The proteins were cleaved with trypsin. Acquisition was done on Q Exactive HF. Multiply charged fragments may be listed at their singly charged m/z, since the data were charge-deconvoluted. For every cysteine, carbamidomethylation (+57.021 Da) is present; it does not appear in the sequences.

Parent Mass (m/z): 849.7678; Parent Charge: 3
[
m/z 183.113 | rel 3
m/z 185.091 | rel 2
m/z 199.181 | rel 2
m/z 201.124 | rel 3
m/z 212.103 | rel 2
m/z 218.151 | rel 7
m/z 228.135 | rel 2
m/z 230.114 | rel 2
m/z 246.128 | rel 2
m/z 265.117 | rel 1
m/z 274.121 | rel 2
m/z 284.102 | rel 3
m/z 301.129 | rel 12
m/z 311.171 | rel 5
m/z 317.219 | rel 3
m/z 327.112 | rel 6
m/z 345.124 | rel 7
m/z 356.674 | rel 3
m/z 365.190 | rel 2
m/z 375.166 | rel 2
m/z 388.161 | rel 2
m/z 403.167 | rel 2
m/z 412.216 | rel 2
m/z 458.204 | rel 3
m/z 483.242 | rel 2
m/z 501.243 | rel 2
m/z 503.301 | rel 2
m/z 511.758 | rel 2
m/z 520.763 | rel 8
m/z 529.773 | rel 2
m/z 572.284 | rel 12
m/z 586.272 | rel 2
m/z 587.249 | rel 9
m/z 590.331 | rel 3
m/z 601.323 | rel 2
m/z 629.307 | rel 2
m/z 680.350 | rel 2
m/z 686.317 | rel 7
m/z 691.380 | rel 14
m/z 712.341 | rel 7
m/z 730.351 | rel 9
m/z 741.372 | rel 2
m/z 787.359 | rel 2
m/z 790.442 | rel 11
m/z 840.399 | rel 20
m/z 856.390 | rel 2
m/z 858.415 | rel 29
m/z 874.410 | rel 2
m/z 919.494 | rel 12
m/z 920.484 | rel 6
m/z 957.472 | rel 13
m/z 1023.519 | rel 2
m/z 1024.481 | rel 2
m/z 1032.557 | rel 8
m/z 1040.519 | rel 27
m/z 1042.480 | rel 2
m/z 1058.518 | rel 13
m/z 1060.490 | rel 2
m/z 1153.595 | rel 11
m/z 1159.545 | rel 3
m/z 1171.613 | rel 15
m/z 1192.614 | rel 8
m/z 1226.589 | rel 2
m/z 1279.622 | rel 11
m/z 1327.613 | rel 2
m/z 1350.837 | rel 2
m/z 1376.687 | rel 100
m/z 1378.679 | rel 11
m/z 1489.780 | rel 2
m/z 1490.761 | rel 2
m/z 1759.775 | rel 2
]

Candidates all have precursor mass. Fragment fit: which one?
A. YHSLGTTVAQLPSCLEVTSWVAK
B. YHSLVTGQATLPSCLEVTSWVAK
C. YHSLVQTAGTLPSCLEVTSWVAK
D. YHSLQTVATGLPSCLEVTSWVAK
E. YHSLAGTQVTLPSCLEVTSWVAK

E (YHSLAGTQVTLPSCLEVTSWVAK). Per candidate, the matched b and y ions number 18 for A, 19 for B, 19 for C, 20 for D and 23 for E.

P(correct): 99%
Interpreted peaks: y2+ at 218.151, y3+ at 317.219, y4+ at 503.301, y5+ at 590.331, y6+ at 691.380, y7+ at 790.442, y8+ at 919.494, y9+ at 1032.557, y10+ at 1192.614, y11+ at 1279.622, y12+ at 1376.687, y13+ at 1489.780, b2+ at 301.129, b3+ at 388.161, b4+ at 501.243, b5+ at 572.284, b6+ at 629.307, b7+ at 730.351, b8+ at 858.415, b9+ at 957.472, b10+ at 1058.518, b10++ at 529.773, b11+ at 1171.613, y2-NH3+ at 201.124, b4-H2O+ at 483.242, b7-H2O+ at 712.341, b7-H2O++ at 356.674, b8-H2O+ at 840.399, b10-H2O+ at 1040.519, b10-H2O++ at 520.763, b11-H2O+ at 1153.595, internal PS at 185.091, internal TQ-H2O at 212.103, internal QV at 228.135, internal TQ at 230.114, internal CL-CO at 246.128, internal CL at 274.121, internal PSC-H2O at 327.112, internal PSC at 345.124, internal TSW at 375.166, internal CLE at 403.167, internal LPSC at 458.204, internal PSCLE at 587.249, internal PSCLEV at 686.317